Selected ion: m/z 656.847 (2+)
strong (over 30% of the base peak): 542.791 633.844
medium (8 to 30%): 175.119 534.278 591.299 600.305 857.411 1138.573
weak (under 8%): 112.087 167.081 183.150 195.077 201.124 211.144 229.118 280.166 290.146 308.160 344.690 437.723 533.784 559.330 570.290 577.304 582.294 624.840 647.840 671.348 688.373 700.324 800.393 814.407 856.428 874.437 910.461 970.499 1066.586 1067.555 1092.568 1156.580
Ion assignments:
175.119: y1 +R
290.146: y2 +D
559.330: y4 +LR
688.373: y5 +E
344.690: y5 2+
874.437: y7 +GE
437.723: y7 2+
542.791: y9 2+ +PL
600.305: y10 2+ +S[+27.9949]
229.118: b2 +LS[+27.9949]
1138.573: b10
671.348: y5-NH3
800.393: y6-NH3
856.428: y7-H2O
857.411: y7-NH3
970.499: y8-NH3
1067.555: y9-NH3
533.784: y9-H2O 2+
534.278: y9-NH3 2+
591.299: y10-H2O 2+
308.160: b3-H2O
201.124: a2
647.840: parent-H2O 2+
183.150: internal-PL-CO
211.144: internal-PL
112.087: immonium R-NH3
Call: LS[+27.9949]PLGEELRDR
Conf.: very likely, 85%
Other candidates: something unlisted [long shot, 15%]
Intensity explained: 58%
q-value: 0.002
Stretches of unproven order: P3-L4, G5-E6, L8-R9

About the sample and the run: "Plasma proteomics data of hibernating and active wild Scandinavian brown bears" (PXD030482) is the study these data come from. The sample material stems from Ursus arctos arctos. Recorded for this sample: material: blood plasma (EDTA); extract: 50K MWCO filter permeate. The enzyme used for digestion was trypsin. Measured on Q Exactive HF (HCD).